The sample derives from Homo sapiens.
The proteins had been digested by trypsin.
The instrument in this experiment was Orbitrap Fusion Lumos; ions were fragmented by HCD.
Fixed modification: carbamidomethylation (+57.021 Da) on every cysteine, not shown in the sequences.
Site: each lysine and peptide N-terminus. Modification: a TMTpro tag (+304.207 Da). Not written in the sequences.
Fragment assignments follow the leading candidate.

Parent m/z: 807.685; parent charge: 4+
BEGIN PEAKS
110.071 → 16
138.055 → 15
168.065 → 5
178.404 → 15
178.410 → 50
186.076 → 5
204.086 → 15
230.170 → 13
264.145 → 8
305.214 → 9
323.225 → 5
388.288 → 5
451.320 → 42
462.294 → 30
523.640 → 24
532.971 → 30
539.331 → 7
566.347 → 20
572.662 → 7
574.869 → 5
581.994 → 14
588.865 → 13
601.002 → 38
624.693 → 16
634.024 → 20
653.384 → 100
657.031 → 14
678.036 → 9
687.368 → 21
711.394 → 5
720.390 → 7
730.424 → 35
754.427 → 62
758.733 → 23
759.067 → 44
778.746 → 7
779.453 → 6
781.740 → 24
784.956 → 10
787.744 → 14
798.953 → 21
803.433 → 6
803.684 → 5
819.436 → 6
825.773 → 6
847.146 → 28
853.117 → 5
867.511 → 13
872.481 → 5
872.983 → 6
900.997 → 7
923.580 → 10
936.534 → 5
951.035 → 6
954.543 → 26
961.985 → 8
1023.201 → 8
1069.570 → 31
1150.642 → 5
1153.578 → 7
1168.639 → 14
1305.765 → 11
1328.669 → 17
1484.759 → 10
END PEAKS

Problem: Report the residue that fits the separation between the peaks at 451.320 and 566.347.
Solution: Difference 115.027, in line with aspartate (D) (residue mass 115.027).

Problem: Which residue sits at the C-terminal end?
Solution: Lysine, symbol K.

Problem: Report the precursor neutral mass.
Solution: A neutral mass of 3226.711 Da follows from (m/z − 1.00728) × 4.

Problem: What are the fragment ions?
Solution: y(1) (451.320), y(2) (566.347), y(3) (653.384), y(4) (754.427), y(5) (867.511), y(6) (954.543), y(7) (1069.570), y(8) (1168.639), y(9) (1328.669), y(11) (1484.759), y(15) 2+ (961.985), b(3) (923.580), b(3) 2+ (462.294), b(5) 2+ (539.331), b(6) 2+ (588.865), b(7) (1305.765), b(9) 2+ (730.424), b(10) 2+ (798.953), b(10) 3+ (532.971), b(11) 2+ (872.481), b(11) 3+ (581.994), b(12) 2+ (900.997), b(12) 3+ (601.002), b(13) 3+ (634.024), b(14) 3+ (687.368), b(15) 3+ (720.390), b(16) 3+ (758.733), b(17) 3+ (787.744), y(6)-H2O (936.534), p-NH3 4+ (803.433), H immonium (110.071), whole tag (305.214), b(16) 3+ isotope (759.067), p-NH3 4+ isotope (803.684), b(11) 2+ isotope (872.983)

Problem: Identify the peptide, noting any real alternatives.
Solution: KGEPGVEPGHFGVCVDSLTSDK
Reliability: near certain, 99%